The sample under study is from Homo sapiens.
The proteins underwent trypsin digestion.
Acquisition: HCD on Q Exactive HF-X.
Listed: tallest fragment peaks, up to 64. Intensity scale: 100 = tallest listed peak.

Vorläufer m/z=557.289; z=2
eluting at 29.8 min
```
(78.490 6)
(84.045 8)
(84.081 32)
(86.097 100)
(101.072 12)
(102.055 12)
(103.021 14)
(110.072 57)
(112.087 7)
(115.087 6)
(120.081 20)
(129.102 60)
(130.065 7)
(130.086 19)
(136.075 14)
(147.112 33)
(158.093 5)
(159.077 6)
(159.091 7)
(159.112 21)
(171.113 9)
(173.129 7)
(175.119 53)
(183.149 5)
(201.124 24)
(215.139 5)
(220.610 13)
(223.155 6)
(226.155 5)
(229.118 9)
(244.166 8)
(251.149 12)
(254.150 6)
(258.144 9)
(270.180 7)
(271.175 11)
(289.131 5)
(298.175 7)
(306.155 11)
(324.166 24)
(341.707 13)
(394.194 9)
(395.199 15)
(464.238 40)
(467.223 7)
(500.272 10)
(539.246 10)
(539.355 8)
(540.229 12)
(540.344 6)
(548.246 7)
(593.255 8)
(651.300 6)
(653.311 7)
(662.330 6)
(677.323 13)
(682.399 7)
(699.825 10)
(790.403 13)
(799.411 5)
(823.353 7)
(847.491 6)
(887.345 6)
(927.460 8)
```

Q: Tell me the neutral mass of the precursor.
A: Neutral mass = 2 × (m/z − 1.00728) = 1112.563 Da.

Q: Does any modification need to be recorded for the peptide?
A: No, none.

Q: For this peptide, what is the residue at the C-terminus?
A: That is lysine (K).

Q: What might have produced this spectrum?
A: SVHLSEWQK, high

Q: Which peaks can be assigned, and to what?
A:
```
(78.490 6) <unassigned>
(84.045 8) <imm(E-H2O)>
(84.081 32) <imm(K-NH3)>
(86.097 100) <imm(L/I)>
(101.072 12) <imm(Q)>
(102.055 12) <imm(E)>
(103.021 14) <unassigned>
(110.072 57) <imm(H)>
(112.087 7) <unassigned>
(115.087 6) <unassigned>
(120.081 20) <unassigned>
(129.102 60) <y1-H2O>
(130.065 7) <unassigned>
(130.086 19) <y1-NH3>
(136.075 14) <unassigned>
(147.112 33) <y1>
(158.093 5) <unassigned>
(159.077 6) <unassigned>
(159.091 7) <imm(W)>
(159.112 21) <a2>
(171.113 9) <unassigned>
(173.129 7) <unassigned>
(175.119 53) <unassigned>
(183.149 5) <unassigned>
(201.124 24) <unassigned>
(215.139 5) <unassigned>
(220.610 13) <unassigned>
(223.155 6) <unassigned>
(226.155 5) <unassigned>
(229.118 9) <unassigned>
(244.166 8) <unassigned>
(251.149 12) <unassigned>
(254.150 6) <unassigned>
(258.144 9) <y2-NH3>
(270.180 7) <unassigned>
(271.175 11) <unassigned>
(289.131 5) <unassigned>
(298.175 7) <unassigned>
(306.155 11) <b3-H2O>
(324.166 24) <b3>
(341.707 13) <unassigned>
(394.194 9) <unassigned>
(395.199 15) <unassigned>
(464.238 40) <y7++>
(467.223 7) <internal HLSE>
(500.272 10) <unassigned>
(539.246 10) <unassigned>
(539.355 8) <unassigned>
(540.229 12) <unassigned>
(540.344 6) <unassigned>
(548.246 7) <unassigned>
(593.255 8) <unassigned>
(651.300 6) <unassigned>
(653.311 7) <unassigned>
(662.330 6) <unassigned>
(677.323 13) <y5>
(682.399 7) <unassigned>
(699.825 10) <unassigned>
(790.403 13) <y6>
(799.411 5) <unassigned>
(823.353 7) <unassigned>
(847.491 6) <unassigned>
(887.345 6) <unassigned>
(927.460 8) <y7>
```

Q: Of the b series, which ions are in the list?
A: b3.

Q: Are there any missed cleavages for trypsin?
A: Zero.